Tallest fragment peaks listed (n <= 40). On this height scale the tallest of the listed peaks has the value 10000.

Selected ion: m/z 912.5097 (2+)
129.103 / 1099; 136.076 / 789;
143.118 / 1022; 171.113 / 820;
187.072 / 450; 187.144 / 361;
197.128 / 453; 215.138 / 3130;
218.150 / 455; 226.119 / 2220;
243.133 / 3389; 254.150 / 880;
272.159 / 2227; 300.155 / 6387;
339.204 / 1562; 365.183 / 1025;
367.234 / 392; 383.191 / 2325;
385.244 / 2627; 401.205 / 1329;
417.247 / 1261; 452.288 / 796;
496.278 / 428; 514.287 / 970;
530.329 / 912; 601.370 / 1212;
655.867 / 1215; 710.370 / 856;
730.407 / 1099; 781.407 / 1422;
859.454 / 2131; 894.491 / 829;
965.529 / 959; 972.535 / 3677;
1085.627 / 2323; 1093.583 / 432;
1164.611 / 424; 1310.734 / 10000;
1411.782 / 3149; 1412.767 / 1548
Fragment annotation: 129.10: y1-18; 143.12: internal-GI-28; 171.11: internal-GI; 187.07: internal-EG; 215.14: a2; 218.15: y2; 226.12: internal-PQ; 243.13: b2; 272.16: a3; 300.16: b3; 339.20: internal-PQI; 401.21: internal-EGIT; 417.25: y4; 452.29: internal-PQIL; 496.28: b5-18; 514.29: b5; 530.33: y5; 601.37: y6; 655.87: y12^2; 710.37: internal-PQILEE; 730.41: y7; 859.45: y8; 972.54: y9; 1085.63: y10; 1310.73: y12; 1411.78: y13
Putative IDs: {"IEGITPQILEEALAQAK": 0.99}
Molecular formula: C81H138N20O27; Monoisotopic mass: 1823.0040 Da; Precursor error: +0.4 ppm; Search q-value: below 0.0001; Precursor neutral mass: 1823.005 Da

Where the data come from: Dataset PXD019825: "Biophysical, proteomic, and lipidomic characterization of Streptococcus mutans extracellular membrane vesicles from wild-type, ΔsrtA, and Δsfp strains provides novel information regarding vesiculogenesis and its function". The material is from Streptococcus mutans serotype C. The sample: material: cytoplasmic membrane; medium: Terleckyj defined medium; genotype: srtA deletion. The protease used was trypsin. What were the spectra measured on? Q Exactive HF.